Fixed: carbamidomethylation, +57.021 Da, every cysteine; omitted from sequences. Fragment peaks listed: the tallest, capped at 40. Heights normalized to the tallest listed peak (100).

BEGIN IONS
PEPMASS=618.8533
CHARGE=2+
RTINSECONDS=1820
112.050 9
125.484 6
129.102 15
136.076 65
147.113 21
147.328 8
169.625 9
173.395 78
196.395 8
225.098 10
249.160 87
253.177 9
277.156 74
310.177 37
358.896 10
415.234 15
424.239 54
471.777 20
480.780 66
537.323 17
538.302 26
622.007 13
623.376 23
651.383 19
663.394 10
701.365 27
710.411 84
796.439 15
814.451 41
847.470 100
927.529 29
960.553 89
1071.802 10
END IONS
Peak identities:
* 847.47 = y7
* 960.55 = y8
* 249.16 = a2
* 710.41 = y6
* 277.16 = b2
* 480.78 = y8^2
* 136.08 = immonium Y
* 424.24 = y7^2
* 814.45 = b7
* 310.18 = y2
* 927.53 = b8
* 701.37 = b6
* 623.38 = y5
* 147.11 = y1
* 471.78 = y8-18^2
* 537.32 = y9^2
* 415.23 = y7-18^2
* 129.10 = y1-18
* 796.44 = b7-18
* 225.10 = internal-HS
Best match: YIIHSSLLYK
Probability: 0.99
Error: +0.5 ppm
Order not shown by the fragments: none

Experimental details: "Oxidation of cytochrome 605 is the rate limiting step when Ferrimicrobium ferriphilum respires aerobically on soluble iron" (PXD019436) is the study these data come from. Taxonomy: Ferrimicrobium acidiphilum DSM 19497. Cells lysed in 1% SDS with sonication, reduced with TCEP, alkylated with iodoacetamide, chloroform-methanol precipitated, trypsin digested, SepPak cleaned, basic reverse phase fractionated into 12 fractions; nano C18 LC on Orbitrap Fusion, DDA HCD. Recorded for this sample: run type: fraction series; strain: DSM 19497; material: cells; fraction: basic reverse phase fraction 04. Proteins were subjected to digestion with trypsin. The mass spectrometer used was Orbitrap Fusion, with HCD as the fragmentation method.